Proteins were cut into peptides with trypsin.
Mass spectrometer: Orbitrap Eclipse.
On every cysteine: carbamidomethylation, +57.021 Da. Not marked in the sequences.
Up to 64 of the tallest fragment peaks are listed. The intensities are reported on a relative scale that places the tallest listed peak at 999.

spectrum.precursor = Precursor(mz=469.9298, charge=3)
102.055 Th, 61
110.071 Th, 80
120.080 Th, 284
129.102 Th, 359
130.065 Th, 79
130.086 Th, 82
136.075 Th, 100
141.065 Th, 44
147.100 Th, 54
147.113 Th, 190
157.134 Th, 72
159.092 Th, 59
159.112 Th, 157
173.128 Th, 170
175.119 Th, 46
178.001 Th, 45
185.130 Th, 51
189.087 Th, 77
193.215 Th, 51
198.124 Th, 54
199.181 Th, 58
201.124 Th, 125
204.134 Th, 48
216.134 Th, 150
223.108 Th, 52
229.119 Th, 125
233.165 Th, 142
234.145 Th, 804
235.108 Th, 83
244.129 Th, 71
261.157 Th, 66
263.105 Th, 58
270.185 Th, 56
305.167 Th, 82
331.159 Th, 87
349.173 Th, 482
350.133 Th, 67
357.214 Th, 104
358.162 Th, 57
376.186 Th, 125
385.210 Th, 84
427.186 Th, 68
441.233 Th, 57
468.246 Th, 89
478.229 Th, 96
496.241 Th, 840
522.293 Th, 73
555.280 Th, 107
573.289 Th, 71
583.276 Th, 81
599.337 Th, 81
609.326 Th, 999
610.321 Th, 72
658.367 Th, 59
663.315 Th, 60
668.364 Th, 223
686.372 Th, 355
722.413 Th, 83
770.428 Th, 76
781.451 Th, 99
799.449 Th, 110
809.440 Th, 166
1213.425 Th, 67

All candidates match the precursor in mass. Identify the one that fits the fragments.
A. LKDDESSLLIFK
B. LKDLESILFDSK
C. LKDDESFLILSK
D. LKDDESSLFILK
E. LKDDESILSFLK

The answer is LKDLESILFDSK, option B.

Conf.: 99%
Identified fragments: 102.055 = immonium E | 120.080 = immonium F | 129.102 = y_1-H2O | 130.086 = y_1-NH3 | 147.113 = y_1 | 173.128 = internal SI-CO | 201.124 = internal SI | 216.134 = y_2-H2O | 229.119 = internal DL | 234.145 = y_2 | 235.108 = internal FD-CO | 244.129 = internal KD | 263.105 = internal FD | 305.167 = y_5(2+) | 331.159 = y_3-H2O | 349.173 = y_3 | 350.133 = internal FDS | 357.214 = b_3 | 358.162 = internal DLE | 376.186 = internal LFD | 478.229 = y_4-H2O | 496.241 = y_4 | 599.337 = b_5 | 609.326 = y_5 | 668.364 = b_6-H2O | 686.372 = b_6 | 722.413 = y_6 | 781.451 = b_7-H2O | 799.449 = b_7 | 809.440 = y_7